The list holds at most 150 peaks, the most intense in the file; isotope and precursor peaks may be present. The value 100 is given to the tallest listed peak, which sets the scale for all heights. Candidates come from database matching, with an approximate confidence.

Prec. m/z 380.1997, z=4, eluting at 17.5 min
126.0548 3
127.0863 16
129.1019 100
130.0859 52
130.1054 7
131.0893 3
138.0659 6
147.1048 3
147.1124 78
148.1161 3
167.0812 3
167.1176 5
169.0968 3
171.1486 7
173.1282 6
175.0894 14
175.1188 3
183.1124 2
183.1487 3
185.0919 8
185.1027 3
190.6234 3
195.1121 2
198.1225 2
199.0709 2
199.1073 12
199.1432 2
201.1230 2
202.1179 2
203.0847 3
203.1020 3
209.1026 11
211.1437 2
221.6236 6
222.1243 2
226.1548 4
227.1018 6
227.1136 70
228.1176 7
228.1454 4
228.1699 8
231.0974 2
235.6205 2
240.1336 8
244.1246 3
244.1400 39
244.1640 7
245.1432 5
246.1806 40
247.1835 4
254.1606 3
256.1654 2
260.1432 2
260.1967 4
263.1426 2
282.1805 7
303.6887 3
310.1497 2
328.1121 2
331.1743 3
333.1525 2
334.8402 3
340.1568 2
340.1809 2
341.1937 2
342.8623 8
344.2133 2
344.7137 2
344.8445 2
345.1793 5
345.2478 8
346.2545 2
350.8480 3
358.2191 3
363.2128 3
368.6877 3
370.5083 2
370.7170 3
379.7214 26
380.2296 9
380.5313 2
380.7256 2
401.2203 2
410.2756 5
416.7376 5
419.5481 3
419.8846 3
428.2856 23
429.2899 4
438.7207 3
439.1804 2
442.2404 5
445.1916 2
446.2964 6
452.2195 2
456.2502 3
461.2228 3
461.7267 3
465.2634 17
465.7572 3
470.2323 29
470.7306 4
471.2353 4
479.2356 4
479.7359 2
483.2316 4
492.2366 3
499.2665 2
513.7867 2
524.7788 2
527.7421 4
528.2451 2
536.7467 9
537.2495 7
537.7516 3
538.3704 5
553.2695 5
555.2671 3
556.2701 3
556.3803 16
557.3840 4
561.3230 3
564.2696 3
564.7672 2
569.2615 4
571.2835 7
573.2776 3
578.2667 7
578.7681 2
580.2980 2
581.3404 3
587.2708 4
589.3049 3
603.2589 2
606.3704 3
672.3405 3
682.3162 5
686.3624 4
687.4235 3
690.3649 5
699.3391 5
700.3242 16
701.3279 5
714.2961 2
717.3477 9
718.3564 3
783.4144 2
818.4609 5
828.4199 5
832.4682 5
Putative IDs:
  SRPETEKEDTVVK	0.99
Mods: none; Chemical formula: C63H108N18O25; Error: -2.4 ppm; Intensity explained: 63%; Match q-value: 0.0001; Observed mass: 1516.770 Da
Interpreted peaks:
- 129.1019: y1-H2O
- 130.0859: y1-NH3
- 130.1054: y1-H2O M+1
- 131.0893: y1-NH3 M+1
- 147.1124: y1
- 148.1161: y1 M+1
- 171.1486: int VV-CO
- 173.1282: y3++
- 183.1124: int TV-H2O
- 199.1073: int PE-CO
- 199.1432: int VV
- 201.1230: int TV
- 203.1020: int ET-CO
- 227.1018: int PE
- 227.1136: b2-NH3
- 228.1176: b2-NH3 M+1
- 228.1699: y2-H2O
- 231.0974: int ET
- 235.6205: b4++
- 244.1400: b2
- 245.1432: b2 M+1
- 246.1806: y2
- 247.1835: y2 M+1
- 254.1606: int RP
- 341.1937: b3
- 345.2478: y3
- 346.2545: y3 M+1
- 401.2203: y7-NH3++
- 428.2856: y4-H2O
- 429.2899: y4-H2O M+1
- 442.2404: a4
- 445.1916: int EDTV
- 446.2964: y4
- 452.2195: b4-H2O
- 470.2323: b4
- 471.2353: b4 M+1
- 479.2356: b8++
- 479.7359: b8++ M+1
- 524.7788: y9++
- 527.7421: b9-H2O++
- 528.2451: b9-H2O++ M+1
- 536.7467: b9++
- 537.2495: b9++ M+1
- 537.7516: b9++ M+2
- 553.2695: b5-H2O
- 561.3230: y5
- 571.2835: b5
- 578.2667: b10-H2O++
- 578.7681: b10-H2O++ M+1
- 580.2980: y10-H2O++
- 587.2708: b10++
- 589.3049: y10++
- 682.3162: b6-H2O
- 690.3649: y6
- 700.3242: b6
- 701.3279: b6 M+1
- 818.4609: y7
- 828.4199: b7

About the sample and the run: Sample organism: Marchantia polymorpha. Proteolytic enzyme: trypsin. Instrument: Orbitrap Exploris 480 (fragmentation by HCD).